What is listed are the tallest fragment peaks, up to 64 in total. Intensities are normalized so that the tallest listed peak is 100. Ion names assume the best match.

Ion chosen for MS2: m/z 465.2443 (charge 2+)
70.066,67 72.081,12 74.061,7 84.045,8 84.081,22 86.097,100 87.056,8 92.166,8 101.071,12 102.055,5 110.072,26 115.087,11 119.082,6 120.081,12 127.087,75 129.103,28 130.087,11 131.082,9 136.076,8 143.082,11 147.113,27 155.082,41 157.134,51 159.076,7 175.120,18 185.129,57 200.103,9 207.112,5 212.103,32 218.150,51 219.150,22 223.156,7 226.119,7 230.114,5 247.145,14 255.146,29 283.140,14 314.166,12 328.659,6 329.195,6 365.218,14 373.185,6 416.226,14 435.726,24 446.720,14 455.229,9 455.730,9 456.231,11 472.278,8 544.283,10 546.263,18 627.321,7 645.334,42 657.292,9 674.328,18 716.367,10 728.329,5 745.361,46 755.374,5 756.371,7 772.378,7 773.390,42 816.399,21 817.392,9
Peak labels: 175.120 is y1, 546.263 is y4, 674.328 is y5, 745.361 is y6, 373.185 is y6++, 816.399 is y7, 185.129 is b2, 755.374 is b7, 657.292 is y5-NH3, 328.659 is y5-H2O++, 728.329 is y6-NH3, 157.134 is a2, 84.045 is immonium E-H2O, 86.097 is immonium L/I, 87.056 is immonium N, 101.071 is immonium Q, 102.055 is immonium E
Possible sequences:
#1 LAAQNQER (99%)
PTMs: none; Theoretical neutral mass: 928.4726 Da; Cleavages seen: 5 of 7; Protein match: cAMP-regulated phosphoprotein 21 (Arpp21, Q9DCB4); Location: 45-52; Protein's organism: Mus musculus; Measured neutral mass: 928.474 Da

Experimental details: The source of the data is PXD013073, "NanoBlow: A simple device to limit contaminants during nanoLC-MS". Source organism: Mus musculus. Recorded for this sample: material: brain tryptic digest; dose: 100 ng peptide injected. Protein digestion was performed with trypsin. Fragmentation was carried out by HCD, with Q Exactive as the instrument.